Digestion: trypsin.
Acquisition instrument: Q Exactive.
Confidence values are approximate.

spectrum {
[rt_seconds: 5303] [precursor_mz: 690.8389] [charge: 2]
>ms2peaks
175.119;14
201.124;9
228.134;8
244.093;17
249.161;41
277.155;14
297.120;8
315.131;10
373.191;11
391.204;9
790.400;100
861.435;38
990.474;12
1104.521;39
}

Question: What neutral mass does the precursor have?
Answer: 1379.663 Da, obtained as 2 × (m/z − 1.00728).

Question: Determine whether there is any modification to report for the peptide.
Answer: No, nothing to report.

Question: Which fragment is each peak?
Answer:
ion	m/z
y1	175.119
int LN	228.134
int NE	244.093
a2	249.161
b2	277.155
int NEA-H2O	297.120
int NEA	315.131
b3-H2O	373.191
y6	790.400
y7	861.435
y8	990.474
y9	1104.521

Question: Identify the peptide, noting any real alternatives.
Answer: YLNEAPFQWGR - 99%

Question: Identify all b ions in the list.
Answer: b2.

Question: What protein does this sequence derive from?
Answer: Transmembrane protein (THAPSDRAFT_2919, B8BVQ5, Thalassiosira pseudonana), residues 582 to 592.